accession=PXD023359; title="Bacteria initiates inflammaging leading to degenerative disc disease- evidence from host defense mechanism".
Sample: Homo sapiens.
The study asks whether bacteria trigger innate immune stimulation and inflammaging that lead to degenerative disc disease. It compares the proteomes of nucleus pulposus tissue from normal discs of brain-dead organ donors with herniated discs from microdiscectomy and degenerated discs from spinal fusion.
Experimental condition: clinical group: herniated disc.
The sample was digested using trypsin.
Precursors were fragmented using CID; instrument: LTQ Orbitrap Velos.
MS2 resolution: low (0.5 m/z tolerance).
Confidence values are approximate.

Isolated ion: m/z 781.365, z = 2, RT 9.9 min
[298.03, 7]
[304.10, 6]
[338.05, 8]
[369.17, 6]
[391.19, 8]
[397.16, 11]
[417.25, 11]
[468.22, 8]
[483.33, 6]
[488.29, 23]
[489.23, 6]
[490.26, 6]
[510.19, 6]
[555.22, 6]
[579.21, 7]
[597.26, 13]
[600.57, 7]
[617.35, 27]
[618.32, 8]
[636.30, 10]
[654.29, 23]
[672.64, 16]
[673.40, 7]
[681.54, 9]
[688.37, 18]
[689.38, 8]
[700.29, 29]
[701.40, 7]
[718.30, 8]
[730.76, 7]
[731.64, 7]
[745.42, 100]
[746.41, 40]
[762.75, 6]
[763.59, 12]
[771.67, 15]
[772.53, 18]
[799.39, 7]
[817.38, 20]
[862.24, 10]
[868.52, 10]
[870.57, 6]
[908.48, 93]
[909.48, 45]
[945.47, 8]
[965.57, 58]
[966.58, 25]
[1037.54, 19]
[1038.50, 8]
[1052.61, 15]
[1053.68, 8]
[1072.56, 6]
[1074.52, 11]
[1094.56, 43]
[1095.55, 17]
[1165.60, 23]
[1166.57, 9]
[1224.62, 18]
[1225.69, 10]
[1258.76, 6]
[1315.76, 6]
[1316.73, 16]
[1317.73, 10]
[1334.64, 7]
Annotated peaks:
- y2 +ER, 304.10
- y3 +S, 391.19
- y4 +V, 490.26
- y8, 868.52
- y9 +P, 965.57
- y9²⁺, 483.33
- y10 +S, 1052.61
- y12 +GD, 1224.62
- b2 +YC[Propionamide], 338.05
- b4 +GD, 510.19
- b5 +S, 597.26
- b8 +PPA, 862.24
- b10 +PI, 1072.56
- b12 +VS, 1258.76
- b5-H2O, 579.21
- y6 or y13²⁺, 700.29
- prec-H2O²⁺, 772.53
- y9 13C, 966.58
- y10 13C, 1053.68
- y12 13C, 1225.69
Peptide: YC[Propionamide]GDSPPAPIVSER
Assignment confidence: 75%
Could also be: none of these, 25%